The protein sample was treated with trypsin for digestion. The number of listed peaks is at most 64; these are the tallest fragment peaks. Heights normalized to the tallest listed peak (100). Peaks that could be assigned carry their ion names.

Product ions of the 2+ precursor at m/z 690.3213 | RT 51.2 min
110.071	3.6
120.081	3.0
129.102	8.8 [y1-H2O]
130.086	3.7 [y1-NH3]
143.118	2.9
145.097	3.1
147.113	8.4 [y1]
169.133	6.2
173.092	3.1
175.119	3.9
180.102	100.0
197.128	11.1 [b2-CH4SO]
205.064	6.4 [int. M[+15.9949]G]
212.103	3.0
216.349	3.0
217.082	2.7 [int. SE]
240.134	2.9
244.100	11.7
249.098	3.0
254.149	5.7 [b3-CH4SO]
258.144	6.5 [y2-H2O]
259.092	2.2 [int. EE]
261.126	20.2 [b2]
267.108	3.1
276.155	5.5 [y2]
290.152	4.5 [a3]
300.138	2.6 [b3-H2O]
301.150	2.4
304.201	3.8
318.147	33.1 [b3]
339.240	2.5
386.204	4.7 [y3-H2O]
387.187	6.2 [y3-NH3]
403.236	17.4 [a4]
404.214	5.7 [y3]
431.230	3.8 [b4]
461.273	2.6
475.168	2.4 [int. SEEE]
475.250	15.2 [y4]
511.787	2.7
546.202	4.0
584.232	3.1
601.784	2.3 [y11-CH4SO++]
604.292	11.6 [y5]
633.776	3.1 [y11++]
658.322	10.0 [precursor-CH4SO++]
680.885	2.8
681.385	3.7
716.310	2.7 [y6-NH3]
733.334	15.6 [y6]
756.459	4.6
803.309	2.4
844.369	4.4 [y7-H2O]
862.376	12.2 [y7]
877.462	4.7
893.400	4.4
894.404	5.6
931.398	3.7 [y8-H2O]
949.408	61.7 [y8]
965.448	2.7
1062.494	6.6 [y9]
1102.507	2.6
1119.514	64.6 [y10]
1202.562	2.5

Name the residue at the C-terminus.
Lysine, written K.

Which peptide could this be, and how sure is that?
LM[+15.9949]GISEEEAQEK - 0.99

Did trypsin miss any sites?
None present.